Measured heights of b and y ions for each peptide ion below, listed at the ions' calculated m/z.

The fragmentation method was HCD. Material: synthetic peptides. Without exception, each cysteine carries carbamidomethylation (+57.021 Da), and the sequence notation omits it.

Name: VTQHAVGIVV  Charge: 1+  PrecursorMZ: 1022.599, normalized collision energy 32
537.278 | 100 = b5; 693.368 | 45 = b7; 636.346 | 43 = b6; 466.241 | 39 = b4
806.452 | 27 = b8; 905.520 | 11 = b9; 694.425 | 6 = y7; 329.182 | 3 = b3
201.123 | 1 = b2; 217.155 | 1 = y2

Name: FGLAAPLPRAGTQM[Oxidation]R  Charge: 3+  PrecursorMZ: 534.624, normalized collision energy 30
571.809 | 100 = y10(2+); 642.846 | 93 = y12(2+); 607.327 | 61 = y11(2+); 727.898 | 41 = y14(2+)
699.388 | 20 = y13(2+); 205.097 | 19 = b2; 318.181 | 15 = b3; 389.218 | 6 = b4
466.740 | 4 = y8(2+); 276.134 | 3 = y4(2+); 460.255 | 3 = b5; 523.282 | 2 = y9(2+)
175.119 | 1 = y1

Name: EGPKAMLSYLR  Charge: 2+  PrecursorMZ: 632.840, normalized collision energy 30
853.460 | 100 = y7; 782.423 | 71 = y6; 568.318 | 70 = y10(2+); 539.807 | 48 = y9(2+)
651.382 | 31 = y5; 538.298 | 24 = y4; 175.119 | 18 = y1; 981.555 | 16 = y8
483.256 | 8 = b5; 451.266 | 6 = y3; 491.281 | 6 = y8(2+); 412.219 | 5 = b4
614.297 | 5 = b6; 288.203 | 4 = y2; 977.476 | 2 = b9; 1078.608 | 2 = y9
284.124 | 1 = b3; 727.381 | 1 = b7

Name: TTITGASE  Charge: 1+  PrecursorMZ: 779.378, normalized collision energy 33
235.092 | 100 = y2; 203.103 | 64 = b2; 464.199 | 54 = y5; 316.187 | 37 = b3
417.234 | 34 = b4; 306.130 | 23 = y3; 148.060 | 19 = y1; 577.283 | 17 = y6
363.151 | 14 = y4; 474.256 | 13 = b5; 545.293 | 11 = b6

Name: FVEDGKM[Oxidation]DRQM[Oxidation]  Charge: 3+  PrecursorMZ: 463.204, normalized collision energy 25
571.234 | 100 = y9(2+); 620.768 | 35 = y10(2+); 247.144 | 16 = b2; 449.199 | 14 = y7(2+)
506.713 | 14 = y8(2+); 712.275 | 3 = y5; 450.213 | 2 = y3; 565.240 | 2 = y4
611.780 | 2 = b10(2+); 412.186 | 1 = b7(2+)

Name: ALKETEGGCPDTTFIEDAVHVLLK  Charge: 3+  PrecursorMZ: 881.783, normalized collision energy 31
1023.583 | 100 = y9; 1136.667 | 55 = y10; 894.541 | 47 = y8; 946.430 | 46 = b9
609.408 | 44 = y5; 147.113 | 39 = y1; 1283.736 | 38 = y11; 373.281 | 33 = y3
442.266 | 32 = b4; 472.349 | 26 = y4; 260.197 | 25 = y2; 708.477 | 25 = y6
185.128 | 24 = b2; 779.514 | 23 = y7; 849.459 | 20 = y15(2+); 672.356 | 19 = b6
1158.510 | 16 = b11; 313.223 | 14 = b3; 1360.605 | 13 = b13; 543.314 | 12 = b5
642.372 | 12 = y11(2+); 1384.783 | 12 = y12; 579.758 | 11 = b11(2+); 786.399 | 11 = b8
568.837 | 8 = y10(2+); 630.282 | 8 = b12(2+); 1485.831 | 8 = y13; 1697.911 | 8 = y15
875.404 | 7 = b16(2+); 447.774 | 6 = y8(2+); 986.496 | 6 = y18(2+); 1101.541 | 6 = y20(2+)
1136.034 | 6 = b21(2+); 692.895 | 5 = y12(2+); 729.378 | 5 = b7; 1043.483 | 5 = b10
1192.576 | 5 = b22(2+); 1507.673 | 5 = b14; 187.144 | 4 = y3(2+)

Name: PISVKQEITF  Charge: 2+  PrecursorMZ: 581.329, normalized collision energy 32
267.134 | 100 = y2; 166.086 | 72 = y1; 211.144 | 44 = b2; 895.525 | 41 = b8
951.515 | 36 = y8; 782.441 | 35 = b7; 298.176 | 19 = b3; 765.414 | 19 = y6
391.724 | 12 = b7(2+); 397.245 | 12 = b4; 448.266 | 11 = b8(2+); 498.790 | 11 = b9(2+)
525.340 | 10 = b5; 653.398 | 8 = b6; 996.572 | 8 = b9; 1064.599 | 8 = y9
864.483 | 5 = y7; 637.319 | 4 = y5; 509.261 | 2 = y4; 432.745 | 1 = y7(2+)

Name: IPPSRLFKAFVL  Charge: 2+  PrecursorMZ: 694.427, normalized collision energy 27
637.885 | 100 = y11(2+); 628.879 | 59 = b11(2+); 1177.709 | 40 = y10; 211.144 | 22 = b2
579.345 | 22 = b10(2+); 939.577 | 10 = b8; 1010.615 | 9 = b9; 505.811 | 8 = b9(2+)
811.482 | 7 = b7; 231.170 | 6 = y2; 589.358 | 6 = y10(2+); 1157.683 | 5 = b10
378.239 | 3 = y3; 449.276 | 3 = y4; 551.330 | 3 = b5; 577.371 | 3 = y5
1274.762 | 3 = y11; 664.414 | 2 = b6; 132.102 | 1 = y1; 1080.656 | 1 = y9

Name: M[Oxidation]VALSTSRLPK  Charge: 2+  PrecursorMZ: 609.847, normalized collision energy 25
972.584 | 100 = y9; 788.462 | 90 = y7; 318.148 | 75 = b3; 901.547 | 67 = y8
975.529 | 61 = b9; 247.111 | 60 = b2; 244.166 | 53 = y2; 701.430 | 28 = y6
486.795 | 27 = y9(2+); 431.232 | 16 = b4; 862.445 | 7 = b8; 518.264 | 6 = b5
147.113 | 5 = y1; 357.250 | 5 = y3

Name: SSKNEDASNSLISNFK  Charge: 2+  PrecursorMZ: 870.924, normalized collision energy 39
495.256 | 100 = y4; 294.181 | 79 = y2; 147.113 | 71 = y1; 608.340 | 34 = y5
408.224 | 31 = y3; 417.209 | 25 = b4; 1009.531 | 20 = y9; 1080.568 | 15 = y10
922.499 | 13 = y8; 175.071 | 11 = b2; 1195.595 | 11 = y11; 1324.638 | 11 = y12

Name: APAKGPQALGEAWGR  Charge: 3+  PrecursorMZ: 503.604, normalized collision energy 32
675.321 | 100 = y6; 489.257 | 30 = y4; 721.399 | 30 = b8; 618.299 | 20 = y5
788.405 | 19 = y7; 670.857 | 18 = y13(2+); 418.220 | 14 = y3; 719.383 | 13 = y14(2+)
650.362 | 12 = b7; 859.442 | 12 = y8; 635.339 | 11 = y12(2+); 368.229 | 10 = b4
325.685 | 9 = b7(2+); 169.097 | 8 = b2; 232.140 | 8 = y2; 361.203 | 8 = b8(2+)
1141.575 | 5 = y11; 175.119 | 4 = y1; 240.134 | 4 = b3; 834.483 | 4 = b9
394.706 | 3 = y7(2+); 542.780 | 2 = y10(2+); 1084.553 | 2 = y10; 417.745 | 1 = b9(2+)

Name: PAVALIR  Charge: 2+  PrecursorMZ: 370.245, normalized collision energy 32
642.430 | 100 = y6; 571.393 | 79 = y5; 169.097 | 50 = b2; 472.324 | 47 = y4
175.119 | 30 = y1; 401.287 | 10 = y3; 268.166 | 6 = b3; 288.203 | 6 = y2
339.203 | 2 = b4

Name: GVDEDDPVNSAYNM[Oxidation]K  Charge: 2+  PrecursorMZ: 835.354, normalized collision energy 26
1039.488 | 100 = y9; 843.367 | 46 = y7; 408.191 | 31 = y3; 571.254 | 27 = y4
729.324 | 27 = y6; 1154.515 | 27 = y10; 1269.542 | 26 = y11; 631.221 | 25 = b6
272.124 | 24 = b3; 827.342 | 23 = b8; 642.292 | 17 = y5; 520.247 | 15 = y9(2+)
157.097 | 14 = b2; 294.148 | 12 = y2; 401.167 | 12 = b4; 516.194 | 12 = b5
757.309 | 9 = y13(2+); 942.435 | 7 = y8; 1513.611 | 7 = y13; 147.113 | 5 = y1
941.385 | 5 = b9; 1099.454 | 5 = b11; 728.273 | 4 = b7; 1028.417 | 4 = b10
1398.584 | 4 = y12; 577.761 | 3 = y10(2+); 699.796 | 3 = y12(2+); 1262.517 | 3 = b12
635.274 | 1 = y11(2+); 1376.560 | 1 = b13; 1523.595 | 1 = b14

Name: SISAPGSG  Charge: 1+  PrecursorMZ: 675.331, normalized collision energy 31
317.146 | 100 = y4; 201.123 | 10 = b2; 388.183 | 9 = y5; 288.155 | 4 = b3
163.071 | 2 = y2; 220.093 | 2 = y3